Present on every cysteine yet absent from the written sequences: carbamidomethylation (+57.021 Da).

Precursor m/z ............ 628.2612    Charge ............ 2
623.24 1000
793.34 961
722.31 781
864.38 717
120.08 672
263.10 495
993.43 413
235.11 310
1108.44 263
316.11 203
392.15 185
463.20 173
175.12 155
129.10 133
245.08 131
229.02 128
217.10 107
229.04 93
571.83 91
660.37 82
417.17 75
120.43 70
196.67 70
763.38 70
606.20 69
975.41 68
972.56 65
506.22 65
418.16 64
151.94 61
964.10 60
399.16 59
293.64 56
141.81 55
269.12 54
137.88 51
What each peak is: 175.12 (y1), 463.20 (y3), 623.24 (y4), 722.31 (y5), 793.34 (y6), 864.38 (y7), 993.43 (y8), 1108.44 (y9), 263.10 (b2), 392.15 (b3), 975.41 (y8-H2O), 235.11 (a2), 245.08 (int DE), 316.11 (int DEA), 120.08 (imm(F))
Matches:
  FDEAAVCCQR: 0.99
PTMs: only the fixed ones
Formula: C50H78N16O18S2
Precursor mass error: -3.4 ppm
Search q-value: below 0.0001
Protein match: G-protein-signaling modulator 1 (GPSM1, Q86YR5)
Location: 122-131
Organism: Homo sapiens

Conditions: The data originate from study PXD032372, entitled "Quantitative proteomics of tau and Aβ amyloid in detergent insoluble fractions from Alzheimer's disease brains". Biological source: Homo sapiens. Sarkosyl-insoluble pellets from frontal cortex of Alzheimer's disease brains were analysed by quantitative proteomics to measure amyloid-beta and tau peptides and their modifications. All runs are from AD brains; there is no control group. The sample: material: frontal cortex; clinical group: Alzheimer's disease. Cleavage enzyme: trypsin. Setup: Orbitrap Eclipse, HCD.